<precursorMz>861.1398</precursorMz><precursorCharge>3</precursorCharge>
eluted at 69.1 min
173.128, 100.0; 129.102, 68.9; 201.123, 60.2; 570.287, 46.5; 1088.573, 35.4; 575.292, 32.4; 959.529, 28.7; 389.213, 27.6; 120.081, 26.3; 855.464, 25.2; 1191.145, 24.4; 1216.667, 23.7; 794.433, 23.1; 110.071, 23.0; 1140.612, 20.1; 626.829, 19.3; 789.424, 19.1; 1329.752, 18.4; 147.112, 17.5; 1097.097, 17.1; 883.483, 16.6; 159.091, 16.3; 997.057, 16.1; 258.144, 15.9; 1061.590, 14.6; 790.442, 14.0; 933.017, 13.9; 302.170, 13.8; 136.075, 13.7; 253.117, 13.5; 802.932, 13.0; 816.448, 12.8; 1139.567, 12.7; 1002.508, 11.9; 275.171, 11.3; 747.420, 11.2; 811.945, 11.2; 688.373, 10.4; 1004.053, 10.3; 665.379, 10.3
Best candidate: SLTSAEKVGEHILKEGLTIWNQK, 0.99
Molecular formula: C115H189N31O36; Precursor error: +2.5 ppm; Protein match: A-kinase anchor protein 4 (AKAP4, Q5JQC9); Location: 489-511; Taxon: Homo sapiens; Observed mass: 2580.398 Da; Order taken from the database: S1-L2, S4-A5, G9-E10, G16-L17
Fragment assignments:
imm(H) 110.07
y1-H2O 129.10
y1 147.11
imm(W) 159.09
a2 173.13
b2 201.12
y2-NH3 258.14
y2 275.17
b3 302.17
y3 389.21
b11++ 570.29
y4 575.29
b12++ 626.83
y11++ 665.38
y5 688.37
b14++ 747.42
y6 789.42
y21+++ 794.43
b15-H2O++ 802.93
b15++ 811.95
b8 816.45
precursor-NH3+++ 855.46
y15++ 883.48
y16++ 933.02
y8 959.53
y17++ 997.06
b10 1002.51
b19++ 1004.05
y18++ 1061.59
y9 1088.57
b20++ 1097.10
b11 1139.57
y20++ 1140.61
y21++ 1191.15
y10 1216.67
y11 1329.75

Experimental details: The sample under study is from Homo sapiens. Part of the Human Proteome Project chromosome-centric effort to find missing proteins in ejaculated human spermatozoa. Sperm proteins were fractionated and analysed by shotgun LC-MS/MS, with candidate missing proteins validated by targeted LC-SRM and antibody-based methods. Experimental condition: material: ejaculated spermatozoa. The digestion used trypsin. Ion dissociation was performed by HCD.